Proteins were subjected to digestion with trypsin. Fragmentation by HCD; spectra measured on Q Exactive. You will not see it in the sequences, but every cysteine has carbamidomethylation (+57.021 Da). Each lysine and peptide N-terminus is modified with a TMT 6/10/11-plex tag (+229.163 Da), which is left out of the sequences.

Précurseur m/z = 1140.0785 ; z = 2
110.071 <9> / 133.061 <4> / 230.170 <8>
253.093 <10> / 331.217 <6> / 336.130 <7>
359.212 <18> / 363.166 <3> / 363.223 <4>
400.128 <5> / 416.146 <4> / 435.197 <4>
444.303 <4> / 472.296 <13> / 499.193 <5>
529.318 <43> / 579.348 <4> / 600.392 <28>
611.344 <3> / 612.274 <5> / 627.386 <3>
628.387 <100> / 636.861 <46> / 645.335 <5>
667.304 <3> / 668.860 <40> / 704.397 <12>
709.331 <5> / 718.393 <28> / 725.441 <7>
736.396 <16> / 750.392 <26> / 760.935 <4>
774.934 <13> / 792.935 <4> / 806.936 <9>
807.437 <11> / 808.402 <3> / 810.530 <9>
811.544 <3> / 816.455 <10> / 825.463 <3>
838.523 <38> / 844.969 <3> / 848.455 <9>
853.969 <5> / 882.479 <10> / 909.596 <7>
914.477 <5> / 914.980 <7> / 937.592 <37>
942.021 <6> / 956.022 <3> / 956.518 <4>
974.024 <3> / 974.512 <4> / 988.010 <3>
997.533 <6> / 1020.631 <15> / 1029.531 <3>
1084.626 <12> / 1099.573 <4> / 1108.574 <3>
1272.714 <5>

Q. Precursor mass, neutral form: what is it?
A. With 1.00728 as the proton mass, (m/z − 1.00728) × 2 = 2278.142 Da.

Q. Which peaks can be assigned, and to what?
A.
* 133.061 = y1 +N
* 667.304 = y7
* 359.212 = b1 +E
* 472.296 = b2 +L
* 529.318 = b3 +G
* 628.387 = b4 +V
* 725.441 = b5 +P
* 838.523 = b6 +I
* 937.592 = b7 +V
* 1084.626 = b8 +M[+15.9949]
* 611.344 = b9 2+ +H
* 668.860 = b10 2+ +D
* 750.392 = b11 2+ +Y
* 806.936 = b12 2+ +L
* 914.477 = b15 2+ +TGG
* 988.010 = b16 2+ +F
* 1020.631 = b8-CH4SO
* 1272.714 = b10-CH4SO
* 848.455 = b13-H2O 2+
* 1029.531 = b17-H2O 2+
* 331.217 = a1
* 444.303 = a2
* 600.392 = a4
* 810.530 = a6
* 909.596 = a7
* 253.093 = int(HD)
* 363.166 = int(TGGF)
* 400.128 = int(M[+15.9949]HD)
* 709.331 = int(PIVM[+15.9949]HD)
* 110.071 = H immonium
* 230.170 = whole tag
* 807.437 = b12 2+ iso1
* 914.980 = b15 2+ iso1

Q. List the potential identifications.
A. ELGVPIVM[+15.9949]HDYLTGGFTAN - high

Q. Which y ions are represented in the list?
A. y1 and y7.